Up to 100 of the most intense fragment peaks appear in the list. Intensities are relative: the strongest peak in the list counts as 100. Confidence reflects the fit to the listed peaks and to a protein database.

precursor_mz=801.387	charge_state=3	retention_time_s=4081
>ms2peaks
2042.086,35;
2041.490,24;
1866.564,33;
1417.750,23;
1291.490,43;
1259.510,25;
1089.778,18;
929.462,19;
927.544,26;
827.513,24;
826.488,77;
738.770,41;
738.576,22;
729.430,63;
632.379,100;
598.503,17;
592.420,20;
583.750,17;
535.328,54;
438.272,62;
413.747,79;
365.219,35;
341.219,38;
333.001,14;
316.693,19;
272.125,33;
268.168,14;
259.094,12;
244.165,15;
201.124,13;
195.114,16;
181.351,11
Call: GVDLGSMDEEEEIATPPPPPPPK, fairly confident, 90%
Mods: none
Formula: C105H164N24O38S
Theoretical neutral mass: 2401.1359 Da
Explained intensity: 66%
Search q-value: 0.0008
Order not shown by the fragments: G1-D3, L4-E12, I13-A14, P22-K23
Fragment annotation: y6+ = 632.379, y8++ = 413.747, y8+ = 826.488, y7+ = 729.430, y4+ = 438.272, y5+ = 535.328, b12+ = 1291.490, y3+ = 341.219, y7++ = 365.219, b3+ = 272.125, y9+ = 927.544, y6++ = 316.693, int PP = 195.114, y2+ = 244.165, y5++ = 268.168, int EE = 259.094

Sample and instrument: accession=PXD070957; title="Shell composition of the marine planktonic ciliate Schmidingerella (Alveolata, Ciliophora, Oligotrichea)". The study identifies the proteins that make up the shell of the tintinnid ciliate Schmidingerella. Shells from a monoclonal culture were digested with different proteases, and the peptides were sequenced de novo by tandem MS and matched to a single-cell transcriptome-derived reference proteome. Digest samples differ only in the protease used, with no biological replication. The sample: organism: Schmidingerella; strain: SPMC 176; material: shells; medium: artificial seawater with f/2 medium, fed Heterocapsa triquetra and Isochrysis galbana; extract: proteinase K then trypsin digest. Proteins were cut into peptides with trypsin. Spectra were acquired by HCD fragmentation; the instrument was Q Exactive.